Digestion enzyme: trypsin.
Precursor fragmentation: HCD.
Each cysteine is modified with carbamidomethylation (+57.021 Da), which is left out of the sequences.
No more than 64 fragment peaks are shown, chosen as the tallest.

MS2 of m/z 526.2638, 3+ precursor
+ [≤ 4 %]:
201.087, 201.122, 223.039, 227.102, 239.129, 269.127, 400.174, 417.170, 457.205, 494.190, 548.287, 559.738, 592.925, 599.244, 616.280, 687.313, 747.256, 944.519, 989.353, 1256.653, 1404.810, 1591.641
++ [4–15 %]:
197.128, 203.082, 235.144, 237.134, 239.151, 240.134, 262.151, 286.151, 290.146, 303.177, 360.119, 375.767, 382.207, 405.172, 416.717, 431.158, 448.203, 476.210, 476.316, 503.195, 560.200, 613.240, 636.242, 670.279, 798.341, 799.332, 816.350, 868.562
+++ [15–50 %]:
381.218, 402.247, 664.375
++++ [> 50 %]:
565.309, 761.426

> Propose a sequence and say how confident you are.
[+43.0058]-Q[+0.9840]KWEAEPVYVQR
Confidence in the match: almost certain

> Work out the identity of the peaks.
y4 at 565.31 | y6 at 761.43 | y6++ at 381.22 | y5 at 664.38 | y3 at 402.25 | int PV at 197.13 | b6 at 816.35 | b6-NH3 at 799.33 | b7-H2O++ at 448.20 | b6-H2O at 798.34 | b5-NH3 at 670.28 | y2-NH3 at 286.15 | y2 at 303.18 | int EP at 227.10 | int EA at 201.09 | b5 at 687.31 | b7++ at 457.21 | b4-NH3 at 599.24 | y4-NH3 at 548.29

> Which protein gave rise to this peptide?
Zinc-alpha-2-glycoprotein (AZGP1, P25311), residues 166 to 177.

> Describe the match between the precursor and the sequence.
That is an error of +0.9 ppm, since the calculated m/z is 526.2633.

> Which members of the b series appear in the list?
b5, b6 and b7.